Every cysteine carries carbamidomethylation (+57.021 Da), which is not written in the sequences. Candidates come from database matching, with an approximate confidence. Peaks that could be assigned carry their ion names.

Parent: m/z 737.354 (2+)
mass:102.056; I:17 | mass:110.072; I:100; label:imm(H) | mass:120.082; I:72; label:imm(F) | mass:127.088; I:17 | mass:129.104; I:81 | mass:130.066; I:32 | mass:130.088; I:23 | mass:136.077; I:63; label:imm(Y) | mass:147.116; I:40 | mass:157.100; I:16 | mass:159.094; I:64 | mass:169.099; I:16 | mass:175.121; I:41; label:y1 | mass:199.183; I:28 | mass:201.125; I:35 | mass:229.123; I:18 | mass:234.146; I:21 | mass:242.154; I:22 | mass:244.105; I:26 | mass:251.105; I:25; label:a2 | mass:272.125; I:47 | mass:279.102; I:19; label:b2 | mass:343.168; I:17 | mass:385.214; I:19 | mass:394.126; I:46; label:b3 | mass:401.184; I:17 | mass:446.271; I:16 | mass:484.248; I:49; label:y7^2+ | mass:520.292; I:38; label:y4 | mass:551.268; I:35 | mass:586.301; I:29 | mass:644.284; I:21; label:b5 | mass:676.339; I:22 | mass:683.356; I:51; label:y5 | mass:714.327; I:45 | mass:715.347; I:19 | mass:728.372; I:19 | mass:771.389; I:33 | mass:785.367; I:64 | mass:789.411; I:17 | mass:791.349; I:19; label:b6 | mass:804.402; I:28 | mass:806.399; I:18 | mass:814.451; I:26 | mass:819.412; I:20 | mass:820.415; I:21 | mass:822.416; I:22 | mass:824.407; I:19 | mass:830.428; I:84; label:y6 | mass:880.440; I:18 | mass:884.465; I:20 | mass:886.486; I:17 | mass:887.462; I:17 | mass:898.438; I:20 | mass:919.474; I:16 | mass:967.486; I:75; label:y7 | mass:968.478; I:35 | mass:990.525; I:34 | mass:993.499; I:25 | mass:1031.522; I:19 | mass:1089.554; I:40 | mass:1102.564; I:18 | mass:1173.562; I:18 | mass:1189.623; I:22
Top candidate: DYDIHFYPTFR (confidence 99%)
PTMs: none | Calculated monoisotopic mass: 1472.6725 Da | Share of listed intensity explained: 35% | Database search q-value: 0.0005 | From protein: Sulfhydryl oxidase 2 (QSOX2, Q6ZRP7) | Residues: 133-143 | Species: Homo sapiens | Observed mass: 1472.693 Da | Residues the ladder does not order: D1-Y2, P8-F10

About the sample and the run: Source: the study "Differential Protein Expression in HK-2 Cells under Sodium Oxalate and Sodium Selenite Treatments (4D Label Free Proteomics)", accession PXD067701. This one is from Homo sapiens. Conditions of this sample: strain: HK-2; material: cells. The protease used was trypsin. Run on Q Exactive, fragmented with HCD.